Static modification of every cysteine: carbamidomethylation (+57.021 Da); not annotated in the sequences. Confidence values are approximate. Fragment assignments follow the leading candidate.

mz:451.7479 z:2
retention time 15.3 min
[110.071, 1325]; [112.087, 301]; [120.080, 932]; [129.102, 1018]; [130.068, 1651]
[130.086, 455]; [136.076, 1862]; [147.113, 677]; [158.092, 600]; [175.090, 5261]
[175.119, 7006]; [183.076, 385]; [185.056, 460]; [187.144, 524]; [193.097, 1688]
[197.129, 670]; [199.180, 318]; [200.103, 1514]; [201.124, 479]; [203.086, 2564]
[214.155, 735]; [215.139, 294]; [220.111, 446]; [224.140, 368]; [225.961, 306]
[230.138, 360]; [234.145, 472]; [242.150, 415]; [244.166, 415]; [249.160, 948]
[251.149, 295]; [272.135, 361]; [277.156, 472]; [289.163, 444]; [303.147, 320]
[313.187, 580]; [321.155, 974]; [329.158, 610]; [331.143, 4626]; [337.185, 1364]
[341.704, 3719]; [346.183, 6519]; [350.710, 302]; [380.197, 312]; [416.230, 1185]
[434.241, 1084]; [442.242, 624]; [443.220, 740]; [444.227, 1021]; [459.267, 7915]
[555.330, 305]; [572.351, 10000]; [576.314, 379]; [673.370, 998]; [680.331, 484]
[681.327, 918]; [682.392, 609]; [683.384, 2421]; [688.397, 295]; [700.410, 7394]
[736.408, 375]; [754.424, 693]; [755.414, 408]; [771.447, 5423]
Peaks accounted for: y1 +R (175.119); y2 +N (289.163); y3 +G (346.183); y4 +I (459.267); y4^2 (230.138); y5 +L (572.351); y6 +Q (700.410); y6^2 (350.710); y7 +A (771.447); b2 +MA (203.086); b3 +Q (331.143); b4 +L (444.227); y1-NH3 (158.092); y2-NH3 (272.135); y3-NH3 (329.158); y4-NH3 (442.242); y5-NH3 (555.330); y6-NH3 (683.384); y7-NH3 (754.424); a2 (175.090); a3 (303.147); a4 (416.230); AQ internal (200.103); QL-CO internal (214.155); QL internal (242.150); AQL internal (313.187); R-NH3 immonium (112.087)
Interpretation: MAQLIGNR (99%)
Elemental formula: C37H67N13O11S
Monoisotopic mass: 901.4804 Da
Mass error: +1.0 ppm
Share of listed intensity explained: 70%
Bonds covered: 7 of 7
Precursor neutral mass: 901.481 Da
Order not shown by the fragments: none

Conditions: The sample is from Scophthalmus maximus. Sample details: material: liver lipid droplets; time: 48 hours post-injection; treatment: PBS injection (control). Protease used: trypsin. Which instrument and fragmentation? Q Exactive HF and HCD.